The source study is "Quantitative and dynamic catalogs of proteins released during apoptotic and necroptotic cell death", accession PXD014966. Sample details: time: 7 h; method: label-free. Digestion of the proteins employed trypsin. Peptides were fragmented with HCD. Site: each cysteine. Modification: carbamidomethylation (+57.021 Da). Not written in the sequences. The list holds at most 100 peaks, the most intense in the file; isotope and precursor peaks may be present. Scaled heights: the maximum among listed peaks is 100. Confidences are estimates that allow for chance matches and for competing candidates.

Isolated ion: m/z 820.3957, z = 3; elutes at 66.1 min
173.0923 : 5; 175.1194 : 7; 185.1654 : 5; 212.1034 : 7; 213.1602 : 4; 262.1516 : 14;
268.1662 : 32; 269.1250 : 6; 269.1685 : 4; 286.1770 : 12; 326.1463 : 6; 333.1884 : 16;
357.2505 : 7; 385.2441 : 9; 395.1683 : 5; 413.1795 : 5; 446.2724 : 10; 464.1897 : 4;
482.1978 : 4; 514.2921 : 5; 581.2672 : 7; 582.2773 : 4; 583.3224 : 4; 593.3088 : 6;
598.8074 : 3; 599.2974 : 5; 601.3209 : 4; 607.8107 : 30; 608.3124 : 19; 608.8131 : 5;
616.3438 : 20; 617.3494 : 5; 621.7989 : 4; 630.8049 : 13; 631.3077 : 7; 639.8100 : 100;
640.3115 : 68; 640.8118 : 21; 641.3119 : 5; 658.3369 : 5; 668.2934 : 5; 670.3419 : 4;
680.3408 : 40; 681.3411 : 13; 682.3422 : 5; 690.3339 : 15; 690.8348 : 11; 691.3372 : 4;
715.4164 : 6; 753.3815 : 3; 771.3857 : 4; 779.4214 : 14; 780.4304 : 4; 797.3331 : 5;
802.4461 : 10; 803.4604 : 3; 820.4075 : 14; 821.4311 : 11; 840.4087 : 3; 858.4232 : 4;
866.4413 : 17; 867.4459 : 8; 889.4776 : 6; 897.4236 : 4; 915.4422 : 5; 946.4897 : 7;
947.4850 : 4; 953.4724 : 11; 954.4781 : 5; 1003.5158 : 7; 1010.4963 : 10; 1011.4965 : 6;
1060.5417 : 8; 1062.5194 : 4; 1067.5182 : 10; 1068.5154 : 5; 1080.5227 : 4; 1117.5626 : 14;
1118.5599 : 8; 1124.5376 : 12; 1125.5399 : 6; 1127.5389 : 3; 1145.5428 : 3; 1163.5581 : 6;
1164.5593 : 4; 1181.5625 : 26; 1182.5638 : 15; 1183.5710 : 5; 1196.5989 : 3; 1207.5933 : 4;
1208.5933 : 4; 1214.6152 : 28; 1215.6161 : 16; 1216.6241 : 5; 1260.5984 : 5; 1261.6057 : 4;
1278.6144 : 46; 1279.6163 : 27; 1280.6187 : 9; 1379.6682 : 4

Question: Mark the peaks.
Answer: b2 (173.0923) | y1 (175.1194) | int. LV-CO (185.1654) | int. PGG (212.1034) | int. LV (213.1602) | y2 (262.1516) | b3-H2O (268.1662) | int. PGGG (269.1250) | b3-H2O+i (269.1685) | b3 (286.1770) | int. PGGGG (326.1463) | y3 (333.1884) | a4 (357.2505) | b4 (385.2441) | int. PGGGGS (413.1795) | y4 (446.2724) | b5 (514.2921) | y5 (593.3088) | b6 (601.3209) | y14-CH4SO^2 (607.8107) | y14-CH4SO^2+i (608.3124) | y14-CH4SO^2+2i (608.8131) | y6-CH4SO (616.3438) | y6-CH4SO+i (617.3494) | y14-H2O^2 (630.8049) | y14-H2O^2+i (631.3077) | y14^2 (639.8100) | y14^2+i (640.3115) | y14^2+2i (640.8118) | y14^2+3i (641.3119) | y15-CH4SO^2 (658.3369) | b7-H2O (670.3419) | y6 (680.3408) | y6+i (681.3411) | y6+2i (682.3422) | y15^2 (690.3339) | y15^2+i (690.8348) | y15^2+2i (691.3372) | b8-H2O (771.3857) | y8-CH4SO (802.4461) | b9-H2O (858.4232) | y8 (866.4413) | y8+i (867.4459) | y9-CH4SO (889.4776) | b10-H2O (915.4422) | y9 (953.4724) | y9+i (954.4781) | y11-CH4SO (1003.5158) | y10 (1010.4963) | y10+i (1011.4965) | y12-CH4SO (1060.5417) | b11-H2O (1062.5194) | y11 (1067.5182) | y11+i (1068.5154) | b11 (1080.5227) | y13-CH4SO (1117.5626) | y13-CH4SO+i (1118.5599) | y12 (1124.5376) | y12+i (1125.5399) | b12-H2O (1163.5581) | b12-H2O+i (1164.5593) | b12 (1181.5625) | b12+i (1182.5638) | b12+2i (1183.5710) | y14-CH4SO (1214.6152) | y14-CH4SO+i (1215.6161) | y14-CH4SO+2i (1216.6241) | b13 (1278.6144) | b13+i (1279.6163) | b13+2i (1280.6187) | y15 (1379.6682)

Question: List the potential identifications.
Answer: ATLVESSTSGFTPGGGGSSVSM[Oxidation]IASR, 99%

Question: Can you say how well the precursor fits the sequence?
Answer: Calculation gives m/z 820.3955, hence an error of +0.3 ppm.

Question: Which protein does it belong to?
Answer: Nuclear autoantigenic sperm protein (NASP, P49321), residues 672 to 697.

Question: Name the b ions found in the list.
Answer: b2, b3, b4, b5, b6, b11, b12 and b13.